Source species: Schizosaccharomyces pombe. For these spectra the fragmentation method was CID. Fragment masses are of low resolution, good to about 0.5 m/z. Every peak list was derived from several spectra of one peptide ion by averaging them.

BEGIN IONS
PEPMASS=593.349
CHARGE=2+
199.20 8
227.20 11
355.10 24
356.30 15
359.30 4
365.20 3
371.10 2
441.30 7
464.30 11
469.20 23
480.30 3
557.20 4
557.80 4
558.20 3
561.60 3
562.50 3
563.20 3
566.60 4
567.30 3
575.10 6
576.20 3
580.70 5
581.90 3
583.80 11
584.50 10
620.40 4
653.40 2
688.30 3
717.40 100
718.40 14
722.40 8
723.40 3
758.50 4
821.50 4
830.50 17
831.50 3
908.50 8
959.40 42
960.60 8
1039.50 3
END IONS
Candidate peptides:
#1 LIELPGVVAM[+15.9949]K (near certain, 99%)
Molecular formula: C54H96N12O15S | Intensity explained: 72% | Protein: Nucleoporin pom152 (pom152, O94385) | Organism: Schizosaccharomyces pombe | Order not fixed by the main ion series: G6-V7, A9-M10
Fragment ions: 199.20: a2 | 227.20: b2 | 359.30: y7++ | 365.20: y3 | 441.30: a4 | 464.30: y4 | 469.20: b4 | 480.30: y9++ | 584.50: p-H2O++ | 620.40: y6 | 717.40: y7 | 718.40: y7 isotope | 722.40: b7 | 723.40: b7 isotope | 821.50: b8 | 830.50: y8 | 831.50: y8 isotope | 959.40: y9 | 960.60: y9 isotope | 1039.50: b10